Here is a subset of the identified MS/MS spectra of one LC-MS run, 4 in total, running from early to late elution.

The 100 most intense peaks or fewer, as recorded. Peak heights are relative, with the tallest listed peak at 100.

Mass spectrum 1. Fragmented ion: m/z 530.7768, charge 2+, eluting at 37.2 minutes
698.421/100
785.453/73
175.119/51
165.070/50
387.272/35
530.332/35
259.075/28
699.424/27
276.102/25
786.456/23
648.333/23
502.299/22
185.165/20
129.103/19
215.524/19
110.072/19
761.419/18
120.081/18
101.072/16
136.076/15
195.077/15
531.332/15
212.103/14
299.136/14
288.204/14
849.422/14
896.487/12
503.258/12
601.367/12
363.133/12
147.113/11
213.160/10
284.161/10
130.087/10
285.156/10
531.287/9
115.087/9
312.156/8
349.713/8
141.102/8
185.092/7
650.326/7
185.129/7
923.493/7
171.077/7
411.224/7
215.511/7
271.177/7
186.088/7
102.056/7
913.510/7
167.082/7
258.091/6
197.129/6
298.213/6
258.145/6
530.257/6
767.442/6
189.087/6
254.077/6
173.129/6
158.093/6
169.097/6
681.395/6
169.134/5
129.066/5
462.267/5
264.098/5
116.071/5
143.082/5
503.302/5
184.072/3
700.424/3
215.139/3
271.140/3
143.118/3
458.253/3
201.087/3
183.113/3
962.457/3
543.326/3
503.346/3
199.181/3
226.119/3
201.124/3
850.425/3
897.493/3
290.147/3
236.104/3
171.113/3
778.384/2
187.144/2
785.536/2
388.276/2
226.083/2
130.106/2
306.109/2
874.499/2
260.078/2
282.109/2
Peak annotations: 101.07: imm(Q); 158.09: y1-17; 167.08: internal SP-18; 169.13: internal PV-28; 175.12: y1; 185.09: internal SP; 185.17: internal VI-28; 197.13: internal PV; 212.10: b2-64; 213.16: internal VI; 258.09: b2-18; 259.08: b2-17; 260.08: b2-17 M+1; 271.18: y2-17; 276.10: b2; 284.16: internal SPV; 288.20: y2; 299.14: b3-64; 312.16: internal PVD; 349.71: y6^2+; 363.13: b3; 387.27: y3; 388.28: y3 M+1; 411.22: internal PVDV; 502.30: y4; 503.30: y4 M+1; 601.37: y5; 681.40: y6-17; 698.42: y6; 699.42: y6 M+1; 700.42: y6 M+2; 767.44: y7-18; 785.45: y7; 786.46: y7 M+1; 896.49: y8-17; 897.49: y8-17 M+1; 913.51: y8
Suggested sequence: M[+15.9949]QSPVDVIR (confidence 0.99)

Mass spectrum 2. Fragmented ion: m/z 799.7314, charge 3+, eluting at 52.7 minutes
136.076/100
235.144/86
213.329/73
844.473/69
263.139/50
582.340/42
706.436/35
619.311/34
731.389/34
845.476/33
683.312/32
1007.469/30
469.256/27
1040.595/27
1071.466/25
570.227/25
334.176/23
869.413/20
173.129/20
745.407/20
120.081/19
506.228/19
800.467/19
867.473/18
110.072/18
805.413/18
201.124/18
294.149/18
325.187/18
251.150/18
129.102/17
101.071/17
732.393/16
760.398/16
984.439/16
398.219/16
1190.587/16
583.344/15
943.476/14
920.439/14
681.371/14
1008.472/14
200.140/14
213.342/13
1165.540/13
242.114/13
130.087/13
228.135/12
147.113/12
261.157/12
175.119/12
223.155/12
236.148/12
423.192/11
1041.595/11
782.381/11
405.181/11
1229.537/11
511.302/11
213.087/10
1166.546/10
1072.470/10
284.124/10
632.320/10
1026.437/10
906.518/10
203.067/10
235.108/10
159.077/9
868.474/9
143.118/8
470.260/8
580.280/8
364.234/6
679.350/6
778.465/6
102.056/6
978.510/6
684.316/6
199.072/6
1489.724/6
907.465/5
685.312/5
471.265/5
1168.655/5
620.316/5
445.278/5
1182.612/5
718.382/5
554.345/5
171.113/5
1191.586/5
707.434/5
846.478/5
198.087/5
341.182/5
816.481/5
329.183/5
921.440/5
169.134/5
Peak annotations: 101.07: imm(Q); 102.06: imm(E); 110.07: imm(H); 120.08: imm(F); 129.10: y1-18; 130.09: y1-17; 136.08: imm(Y); 147.11: y1; 159.08: internal SA; 200.14: internal VQ-28; 203.07: internal SD; 223.16: internal LH-28; 228.14: internal VQ; 235.11: internal YA; 235.14: a2; 236.15: a2 M+1; 251.15: internal LH; 263.14: b2; 294.15: y2; 325.19: internal PVQ; 334.18: b3; 364.23: internal LHI; 398.22: internal FLH; 405.18: y3-18; 423.19: y3; 469.26: internal AFLH; 470.26: internal AFLH M+1; 471.27: internal AFLH M+2; 506.23: y4-64; 511.30: internal FLHI; 570.23: y4; 619.31: y5-64; 620.32: y5-64 M+1; 683.31: y5; 684.32: y5 M+1; 718.38: y6-64; 731.39: b6; 732.39: b6 M+1; 782.38: y6; 805.41: y7-64; 816.48: a7; 844.47: b7; 845.48: b7 M+1; 846.48: b7 M+2; 869.41: y7; 920.44: y8-64; 921.44: y8-64 M+1; 984.44: y8; 1007.47: y9-64; 1008.47: y9-64 M+1; 1040.60: b9; 1041.60: b9 M+1; 1071.47: y9; 1072.47: y9 M+1; 1165.54: y11-64; 1166.55: y11-64 M+1; 1168.66: b10; 1229.54: y11; 1489.72: y14-64
Suggested sequence: VYAFLHIPVQSASDSVLM[+15.9949]EM[+15.9949]K (confidence 0.99)

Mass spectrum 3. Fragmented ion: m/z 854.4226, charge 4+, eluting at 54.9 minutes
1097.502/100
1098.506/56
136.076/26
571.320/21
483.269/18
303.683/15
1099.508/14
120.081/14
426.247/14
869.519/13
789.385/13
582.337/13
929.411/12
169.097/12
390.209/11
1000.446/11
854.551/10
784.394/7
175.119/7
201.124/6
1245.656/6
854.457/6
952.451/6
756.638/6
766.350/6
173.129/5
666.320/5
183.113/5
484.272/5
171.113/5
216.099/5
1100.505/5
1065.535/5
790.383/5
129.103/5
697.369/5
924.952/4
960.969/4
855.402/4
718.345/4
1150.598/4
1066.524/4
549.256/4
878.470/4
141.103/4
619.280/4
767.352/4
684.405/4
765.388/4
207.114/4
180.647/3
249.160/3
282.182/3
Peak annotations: 120.08: imm(F); 136.08: imm(Y); 173.13: internal IS-28; 175.12: y1; 183.11: internal IS-18; 201.12: internal IS; 216.10: internal ASG; 426.25: y4; 483.27: y5; 484.27: y5 M+1; 582.34: y6; 697.37: y7; 784.39: y8
Suggested sequence: ILHTLLASGEDALDFTQESEPSYISDVGPPGR (confidence 0.90)

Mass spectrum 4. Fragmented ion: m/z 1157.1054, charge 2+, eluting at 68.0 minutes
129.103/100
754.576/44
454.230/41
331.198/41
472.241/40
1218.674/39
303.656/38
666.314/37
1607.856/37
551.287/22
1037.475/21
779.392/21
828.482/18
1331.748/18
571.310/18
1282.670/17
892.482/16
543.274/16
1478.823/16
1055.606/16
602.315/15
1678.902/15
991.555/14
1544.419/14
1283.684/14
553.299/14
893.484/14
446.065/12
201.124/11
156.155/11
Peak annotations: 129.10: y1-18; 201.12: a2; 454.23: b4-18; 472.24: b4; 551.29: y5; 553.30: b5-18; 571.31: b5; 602.32: y6-64; 666.31: y6; 779.39: y7; 828.48: y8-64; 892.48: y8; 893.48: y8 M+1; 991.56: y9; 1055.61: y10-64; 1218.67: y11-64; 1282.67: y11; 1283.68: y11 M+1; 1478.82: y13-64; 1678.90: y15-64
Suggested sequence: EVKDVAEFLYQVLIDSM[+15.9949]GLK (confidence 0.90)

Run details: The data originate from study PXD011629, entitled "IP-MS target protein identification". Recorded for this sample: material: SDS-PAGE gel band of immunoprecipitate; treatment: immunoprecipitation with monoclonal antibody; extract: antibody pull-down, in-gel digest. Peptides were generated by digestion with trypsin. Fragment ions were generated by HCD.